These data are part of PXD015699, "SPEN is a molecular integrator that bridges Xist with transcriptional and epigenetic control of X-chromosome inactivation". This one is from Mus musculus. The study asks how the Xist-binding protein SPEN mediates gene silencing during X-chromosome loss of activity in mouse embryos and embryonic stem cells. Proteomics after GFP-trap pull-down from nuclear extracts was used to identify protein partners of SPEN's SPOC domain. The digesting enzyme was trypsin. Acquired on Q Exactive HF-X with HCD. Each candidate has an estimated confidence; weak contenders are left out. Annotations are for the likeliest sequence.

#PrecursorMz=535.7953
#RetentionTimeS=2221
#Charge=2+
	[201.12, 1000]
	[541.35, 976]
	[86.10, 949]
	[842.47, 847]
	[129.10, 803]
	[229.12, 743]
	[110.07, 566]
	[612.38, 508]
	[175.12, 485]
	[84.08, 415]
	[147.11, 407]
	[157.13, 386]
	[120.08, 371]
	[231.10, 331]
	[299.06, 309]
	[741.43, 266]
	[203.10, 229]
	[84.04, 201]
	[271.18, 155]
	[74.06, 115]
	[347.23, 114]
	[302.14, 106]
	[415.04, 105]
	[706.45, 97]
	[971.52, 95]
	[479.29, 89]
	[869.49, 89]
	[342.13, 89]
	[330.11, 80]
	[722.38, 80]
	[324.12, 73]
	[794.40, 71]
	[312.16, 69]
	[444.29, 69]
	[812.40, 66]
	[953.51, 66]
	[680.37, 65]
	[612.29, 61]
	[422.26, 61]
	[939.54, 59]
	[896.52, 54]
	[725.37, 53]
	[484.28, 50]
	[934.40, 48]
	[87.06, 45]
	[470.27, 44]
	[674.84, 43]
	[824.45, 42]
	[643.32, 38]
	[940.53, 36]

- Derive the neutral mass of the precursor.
  By the relation M = (m/z − 1.00728) × 2, M is 1069.576 Da.

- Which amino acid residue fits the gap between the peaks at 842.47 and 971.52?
  Measured gap 129.05 versus residue mass 129.04: a match to glutamate (E).

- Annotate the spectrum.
  175.12 [y1], 444.29 [y4], 541.35 [y5], 271.18 [y5²⁺], 612.38 [y6], 741.43 [y7], 842.47 [y8], 971.52 [y9], 229.12 [b2], 953.51 [y9-H2O], 312.16 [b3-H2O], 201.12 [a2], 203.10 [internal-ET-CO], 231.10 [internal-ET], 302.14 [internal-TEA], 74.06 [immonium T], 84.04 [immonium E-H2O], 86.10 [immonium L/I]

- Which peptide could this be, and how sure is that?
  VETEAPGLVR [0.99]